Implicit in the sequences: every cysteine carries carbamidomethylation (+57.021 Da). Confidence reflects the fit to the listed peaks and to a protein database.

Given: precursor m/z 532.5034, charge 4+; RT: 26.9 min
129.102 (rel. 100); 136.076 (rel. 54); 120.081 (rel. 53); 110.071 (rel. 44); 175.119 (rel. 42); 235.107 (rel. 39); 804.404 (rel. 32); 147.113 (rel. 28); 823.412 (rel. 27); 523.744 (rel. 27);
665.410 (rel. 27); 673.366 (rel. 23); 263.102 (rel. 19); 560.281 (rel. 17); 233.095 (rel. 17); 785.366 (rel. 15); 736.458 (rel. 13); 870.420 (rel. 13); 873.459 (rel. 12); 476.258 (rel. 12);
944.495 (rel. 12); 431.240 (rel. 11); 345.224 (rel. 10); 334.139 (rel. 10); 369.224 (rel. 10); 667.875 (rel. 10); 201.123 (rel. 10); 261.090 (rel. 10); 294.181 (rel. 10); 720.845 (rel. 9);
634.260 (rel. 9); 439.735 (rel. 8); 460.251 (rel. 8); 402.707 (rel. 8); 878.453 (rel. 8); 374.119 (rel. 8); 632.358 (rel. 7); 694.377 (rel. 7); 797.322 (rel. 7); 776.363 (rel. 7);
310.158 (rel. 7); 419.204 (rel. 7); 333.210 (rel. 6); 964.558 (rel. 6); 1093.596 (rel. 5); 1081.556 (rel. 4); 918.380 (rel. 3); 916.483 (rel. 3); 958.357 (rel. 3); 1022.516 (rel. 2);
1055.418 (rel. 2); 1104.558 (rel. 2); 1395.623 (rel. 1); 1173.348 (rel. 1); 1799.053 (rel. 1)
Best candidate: NAAMGLEEETHAHYIDVAR
Match confidence: 0.99
PTMs: none
Share of listed intensity explained: 27%
Cleavages seen: 9 of 18
Protein match: Serine/threonine-protein kinase SMG1 (SMG1, Q96Q15)
Protein's organism: Homo sapiens
Neutral mass: 2125.984 Da
Fragment ions: 175.119 -> y1, 345.224 -> y3, 460.251 -> y4, 873.459 -> y7, 944.495 -> y8, 1081.556 -> y9, 720.845 -> y12²⁺, 785.366 -> y13²⁺, 870.420 -> y15²⁺, 776.363 -> y13-H2O²⁺, 110.071 -> immonium H, 136.076 -> immonium Y

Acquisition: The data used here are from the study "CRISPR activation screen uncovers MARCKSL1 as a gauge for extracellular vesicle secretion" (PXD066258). The biological material was derived from Homo sapiens. For digestion, trypsin was used. Method used for fragmentation: HCD.